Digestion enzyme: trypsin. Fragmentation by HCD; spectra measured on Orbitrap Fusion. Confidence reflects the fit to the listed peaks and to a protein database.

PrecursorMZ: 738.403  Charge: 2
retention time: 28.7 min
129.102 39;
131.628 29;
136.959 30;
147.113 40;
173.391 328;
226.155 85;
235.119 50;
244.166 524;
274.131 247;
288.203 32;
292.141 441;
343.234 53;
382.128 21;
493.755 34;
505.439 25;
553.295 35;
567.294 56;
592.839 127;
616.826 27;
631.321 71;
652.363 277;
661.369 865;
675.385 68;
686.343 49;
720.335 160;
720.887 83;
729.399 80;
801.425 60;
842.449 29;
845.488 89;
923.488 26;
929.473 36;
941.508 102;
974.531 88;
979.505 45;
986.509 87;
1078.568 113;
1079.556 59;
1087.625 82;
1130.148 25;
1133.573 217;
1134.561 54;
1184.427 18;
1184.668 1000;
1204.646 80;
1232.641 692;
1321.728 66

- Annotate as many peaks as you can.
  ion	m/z
y1+ +K	147.11
y2+ +P	244.17
y3+ +V	343.23
y7+	675.39
y9+ +GI	845.49
y10+ +Q[Deamidated]	974.53
y11+ +I	1087.63
y12+ +P	1184.67
y12++	592.84
y13+ +H	1321.73
y13++	661.37
b3+ +GPH	292.14
b6+ +PIQ[Deamidated]	631.32
b8+ +GI	801.43
b11+ +GAG	986.51
b11++	493.76
b12+ +F	1133.57
b12++	567.29
b13+ +V	1232.64
b13++	616.83
y1-H2O+	129.10
y2-H2O+	226.16
b3-H2O+	274.13
a13+	1204.65
precursor-H2O++	729.40
internal-PH	235.12

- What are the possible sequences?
  - GPHPIQ[Deamidated]GIGAGFVPK (prob. 99%)

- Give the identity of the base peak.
  m/z 1184.668, ion y12+, the last 12 residues (PIQGIGAGFVPK), charge 1+.

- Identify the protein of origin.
  Cysteine synthase (cysK1, A0A0D8FRU4), residues 216 to 230.

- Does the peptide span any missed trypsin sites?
  None were missed.

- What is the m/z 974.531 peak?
  The peak at m/z 974.531 is the ion y10+, which here means the last 10 residues (QGIGAGFVPK), charge 1+.